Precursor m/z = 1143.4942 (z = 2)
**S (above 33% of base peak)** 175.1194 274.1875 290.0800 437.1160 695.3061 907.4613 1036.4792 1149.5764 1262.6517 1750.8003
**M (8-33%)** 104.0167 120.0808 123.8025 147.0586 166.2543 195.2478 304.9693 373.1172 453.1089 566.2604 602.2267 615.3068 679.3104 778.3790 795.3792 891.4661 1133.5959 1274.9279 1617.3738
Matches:
- C[+71.0371]DM[+15.9949]VDDEELLELVEM[+31.9898]EVR | uncertain, 40%
Marked peaks: 147.0586 -> a1; 175.1194 -> y1; 274.1875 -> y2; 290.0800 -> b2; 373.1172 -> b3-64; 437.1160 -> b3; 566.2604 -> y4; 695.3061 -> y5; 907.4613 -> y7; 1036.4792 -> y8; 1149.5764 -> y9; 1262.6517 -> y10; 1750.8003 -> y14

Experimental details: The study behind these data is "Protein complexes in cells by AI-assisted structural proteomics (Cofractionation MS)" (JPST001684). Organism(s): Bacillus subtilis subsp. subtilis str. 168. Experimental condition: strain: 168. Proteins were cut into peptides with trypsin. Instrument of acquisition: Q Exactive.